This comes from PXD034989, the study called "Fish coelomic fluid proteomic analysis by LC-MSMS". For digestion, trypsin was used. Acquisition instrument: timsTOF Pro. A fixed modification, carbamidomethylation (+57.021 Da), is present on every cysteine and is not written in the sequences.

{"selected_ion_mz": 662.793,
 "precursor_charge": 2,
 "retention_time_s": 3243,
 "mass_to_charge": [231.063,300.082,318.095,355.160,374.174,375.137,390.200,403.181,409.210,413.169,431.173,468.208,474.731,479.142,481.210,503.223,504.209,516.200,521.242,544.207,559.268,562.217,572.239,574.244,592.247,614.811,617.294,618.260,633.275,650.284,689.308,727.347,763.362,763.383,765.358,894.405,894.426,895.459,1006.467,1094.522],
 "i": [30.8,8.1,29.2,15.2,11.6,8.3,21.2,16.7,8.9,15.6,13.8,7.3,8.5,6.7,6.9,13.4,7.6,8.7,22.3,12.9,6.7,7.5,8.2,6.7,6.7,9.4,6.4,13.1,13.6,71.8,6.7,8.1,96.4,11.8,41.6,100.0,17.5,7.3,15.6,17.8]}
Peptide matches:
* DDSLMIEMNEK | 99%
Modified residues: none
Bond coverage: 7 of 10
Fragment matches: y3 390.200; y4 521.242; y5 650.284; y6 763.362; y7 894.405; y9 1094.522; b2 231.063; b3 318.095; b4 431.173; b5 562.217; y4-H2O 503.223; y4-NH3 504.209; b3-H2O 300.082; b4-H2O 413.169; b5-H2O 544.207; a4 403.181; internal MIE 374.174; internal EMN 375.137